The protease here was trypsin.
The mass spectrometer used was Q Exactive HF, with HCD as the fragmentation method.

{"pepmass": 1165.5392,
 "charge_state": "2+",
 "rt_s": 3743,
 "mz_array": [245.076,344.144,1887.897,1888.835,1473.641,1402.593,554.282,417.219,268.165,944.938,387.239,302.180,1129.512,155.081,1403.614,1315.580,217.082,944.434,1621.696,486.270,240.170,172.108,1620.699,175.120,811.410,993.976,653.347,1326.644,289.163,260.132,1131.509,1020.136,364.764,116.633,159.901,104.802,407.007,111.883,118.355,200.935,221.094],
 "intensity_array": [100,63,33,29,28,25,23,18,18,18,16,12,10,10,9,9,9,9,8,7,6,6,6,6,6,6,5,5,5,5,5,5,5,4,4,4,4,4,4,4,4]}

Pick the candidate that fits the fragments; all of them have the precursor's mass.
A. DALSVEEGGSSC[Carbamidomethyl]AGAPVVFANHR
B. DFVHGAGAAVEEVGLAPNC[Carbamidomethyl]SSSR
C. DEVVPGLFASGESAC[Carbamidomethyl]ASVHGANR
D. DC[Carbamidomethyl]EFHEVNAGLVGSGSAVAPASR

Candidate C: DEVVPGLFASGESAC[Carbamidomethyl]ASVHGANR.

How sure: almost certain
Peak annotations:
155.081  int PG
175.120  y1
217.082  a2
245.076  b2
268.165  int PGL
289.163  y2
344.144  b3
417.219  y4
486.270  int PGLFA
554.282  y5
653.347  y6
811.410  y8
944.434  y19++
944.938  y19++ iso1
993.976  y20++
1129.512  y11
1315.580  y13
1402.593  y14
1473.641  y15
1620.699  y16
1621.696  y16 iso1
1887.897  y19